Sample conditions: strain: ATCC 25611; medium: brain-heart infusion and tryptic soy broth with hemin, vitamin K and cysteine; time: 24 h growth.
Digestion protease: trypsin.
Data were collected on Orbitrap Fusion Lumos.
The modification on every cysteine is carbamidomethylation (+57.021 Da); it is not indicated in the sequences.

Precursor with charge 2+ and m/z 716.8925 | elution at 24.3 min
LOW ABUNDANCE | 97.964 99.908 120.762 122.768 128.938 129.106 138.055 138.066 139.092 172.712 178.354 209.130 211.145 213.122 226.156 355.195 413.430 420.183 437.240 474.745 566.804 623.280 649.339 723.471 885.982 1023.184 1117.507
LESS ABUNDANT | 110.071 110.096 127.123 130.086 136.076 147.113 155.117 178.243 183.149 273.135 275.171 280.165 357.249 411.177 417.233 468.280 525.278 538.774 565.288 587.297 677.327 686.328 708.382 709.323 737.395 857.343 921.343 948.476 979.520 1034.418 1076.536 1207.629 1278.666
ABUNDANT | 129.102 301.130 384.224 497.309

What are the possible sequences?
(+26)-KAEVIEHDQPIK 0.90

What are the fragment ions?
y1-H2O = 129.102; immonium H = 110.071; y1 = 147.113; precursor-NH3²⁺ = 708.382; b9²⁺ = 538.774; b1 = 155.117; y3 = 357.249; y10 = 1207.629; y1-NH3 = 130.086; y6 = 737.395; b8 = 948.476; y4-NH3 = 468.280; b10²⁺ = 587.297; y11 = 1278.666; b7²⁺ = 417.233; a1 = 127.123; y8 = 979.520; b9 = 1076.536; b2-NH3 = 209.130; b3 = 355.195; b4-NH3 = 437.240; b8²⁺ = 474.745; b2 = 226.156

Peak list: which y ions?
y1, y3, y6, y8, y10 and y11.

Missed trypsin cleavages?
1 left uncut: after K1.